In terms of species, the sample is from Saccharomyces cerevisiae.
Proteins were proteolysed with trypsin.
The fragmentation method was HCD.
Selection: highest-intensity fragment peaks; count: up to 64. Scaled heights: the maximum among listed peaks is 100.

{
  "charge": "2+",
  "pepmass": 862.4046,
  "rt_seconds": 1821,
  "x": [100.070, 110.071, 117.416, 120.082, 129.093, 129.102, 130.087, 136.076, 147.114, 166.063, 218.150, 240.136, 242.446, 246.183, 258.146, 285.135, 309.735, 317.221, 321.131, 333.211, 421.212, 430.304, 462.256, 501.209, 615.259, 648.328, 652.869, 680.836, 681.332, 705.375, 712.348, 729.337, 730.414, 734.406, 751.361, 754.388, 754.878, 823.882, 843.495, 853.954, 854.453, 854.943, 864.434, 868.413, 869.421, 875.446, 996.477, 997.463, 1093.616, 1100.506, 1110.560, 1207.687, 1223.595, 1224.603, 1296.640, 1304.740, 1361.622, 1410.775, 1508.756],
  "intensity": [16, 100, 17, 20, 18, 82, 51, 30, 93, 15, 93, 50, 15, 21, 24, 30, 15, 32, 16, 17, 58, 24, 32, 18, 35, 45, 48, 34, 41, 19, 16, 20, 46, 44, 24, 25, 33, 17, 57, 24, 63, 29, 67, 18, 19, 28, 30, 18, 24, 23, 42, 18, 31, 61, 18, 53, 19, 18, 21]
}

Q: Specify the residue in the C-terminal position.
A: Lysine, symbol K.

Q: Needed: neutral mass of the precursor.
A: 1722.795 Da, which is the difference m/z − 1.00728 multiplied by 2.

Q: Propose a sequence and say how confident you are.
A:
1) SEFHNIQNEYESVK (prob. 99%)

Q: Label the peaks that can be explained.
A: 147.114 y_1 | 246.183 y_2 | 333.211 y_3 | 462.256 y_4 | 868.413 y_7 | 996.477 y_8 | 1223.595 y_10 | 680.836 y_11++ | 501.209 b_4 | 615.259 b_5 | 129.102 y_1-H2O | 130.087 y_1-NH3 | 110.071 Imm-H | 120.082 Imm-F | 136.076 Imm-Y | 681.332 y_11++ M+1 | 869.421 y_7 M+1

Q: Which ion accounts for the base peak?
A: m/z 110.071 represents Imm-H, namely the immonium ion of histidine.